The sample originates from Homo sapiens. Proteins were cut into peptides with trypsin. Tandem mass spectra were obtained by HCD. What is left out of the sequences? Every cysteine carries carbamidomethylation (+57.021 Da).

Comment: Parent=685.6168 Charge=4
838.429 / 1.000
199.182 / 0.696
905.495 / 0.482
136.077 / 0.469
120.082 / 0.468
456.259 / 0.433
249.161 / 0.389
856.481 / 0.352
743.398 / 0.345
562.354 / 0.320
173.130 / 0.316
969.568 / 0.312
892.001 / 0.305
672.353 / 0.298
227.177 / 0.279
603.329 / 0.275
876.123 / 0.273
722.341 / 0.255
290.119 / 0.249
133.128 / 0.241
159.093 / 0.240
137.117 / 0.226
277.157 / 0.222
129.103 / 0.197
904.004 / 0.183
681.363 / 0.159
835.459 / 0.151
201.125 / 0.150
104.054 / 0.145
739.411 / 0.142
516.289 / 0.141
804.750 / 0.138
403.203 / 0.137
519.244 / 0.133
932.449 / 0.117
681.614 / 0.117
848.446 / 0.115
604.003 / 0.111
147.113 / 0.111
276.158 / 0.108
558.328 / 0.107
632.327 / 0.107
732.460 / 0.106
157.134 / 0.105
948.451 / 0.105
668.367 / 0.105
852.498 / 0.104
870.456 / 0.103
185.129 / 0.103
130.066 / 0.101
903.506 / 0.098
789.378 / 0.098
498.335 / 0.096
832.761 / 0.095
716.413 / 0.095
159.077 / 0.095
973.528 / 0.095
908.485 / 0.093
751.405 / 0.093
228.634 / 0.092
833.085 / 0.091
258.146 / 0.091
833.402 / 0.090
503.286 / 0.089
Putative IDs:
1. LLTCVERPQLRQDVVNWLNEEK, 0.90
PTMs: only the fixed ones; Calculated mass: 2738.4174 Da; Intensity explained: 37%; Bonds covered: 10 of 21; Organism: Homo sapiens
Assignments: y1-H2O at 129.103 | y2-NH3²⁺ at 130.066 | y1 at 147.113 | imm. W at 159.093 | a2 at 199.182 | b2 at 227.177 | y2-H2O at 258.146 | y2 at 276.158 | b11³⁺ at 456.259 | y4 at 519.244 | b15³⁺ at 603.329 | y5 at 632.327 | parent-NH3⁴⁺ at 681.363 | parent-NH3⁴⁺ 13C at 681.614 | b12-NH3²⁺ at 739.411 | y18³⁺ at 751.405 | y19³⁺ at 804.750 | y20³⁺ at 838.429 | y21³⁺ at 876.123 | y7 at 932.449